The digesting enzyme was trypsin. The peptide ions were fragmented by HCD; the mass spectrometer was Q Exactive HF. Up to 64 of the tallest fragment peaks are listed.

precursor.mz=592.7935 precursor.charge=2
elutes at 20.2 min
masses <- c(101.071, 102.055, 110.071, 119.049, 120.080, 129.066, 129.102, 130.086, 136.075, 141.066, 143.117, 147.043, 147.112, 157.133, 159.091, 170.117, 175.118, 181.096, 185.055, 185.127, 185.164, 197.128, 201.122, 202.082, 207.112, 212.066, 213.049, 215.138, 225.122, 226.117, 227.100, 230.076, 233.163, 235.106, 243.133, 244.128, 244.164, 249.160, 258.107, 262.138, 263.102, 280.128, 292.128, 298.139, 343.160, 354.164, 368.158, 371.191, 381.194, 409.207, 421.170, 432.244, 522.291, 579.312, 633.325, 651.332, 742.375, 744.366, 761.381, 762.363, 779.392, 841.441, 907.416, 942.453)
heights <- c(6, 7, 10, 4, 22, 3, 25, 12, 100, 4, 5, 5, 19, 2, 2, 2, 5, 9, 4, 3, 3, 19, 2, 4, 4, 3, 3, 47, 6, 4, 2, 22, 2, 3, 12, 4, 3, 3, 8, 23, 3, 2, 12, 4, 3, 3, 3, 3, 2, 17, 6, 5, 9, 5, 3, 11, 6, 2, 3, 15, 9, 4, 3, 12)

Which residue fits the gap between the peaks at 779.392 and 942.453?
Here the gap is 163.061, a match for tyrosine (Y) with its residue mass of 163.063.

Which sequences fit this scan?
* ELYQELFDK: 0.99

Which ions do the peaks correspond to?
136.075 -> Imm-Y, 215.138 -> a2+, 129.102 -> y1-H2O+, 262.138 -> y2+, 120.080 -> Imm-F, 147.112 -> y1+, 409.207 -> y3+, 762.363 -> y6-NH3+, 942.453 -> y7+, 292.128 -> YQ internal, 130.086 -> y1-NH3+, 243.133 -> b2+, 651.332 -> y5+, 522.291 -> y4+, 779.392 -> y6+, 258.107 -> QE internal, 102.055 -> a1+, 421.170 -> YQE internal, 101.071 -> Imm-Q, 225.122 -> b2-H2O+, 244.128 -> y2-H2O+, 235.106 -> FD-CO internal, 761.381 -> y6-H2O+, 633.325 -> y5-H2O+, 371.191 -> QEL internal, 263.102 -> FD internal, 381.194 -> y6-H2O++

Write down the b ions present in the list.
b2.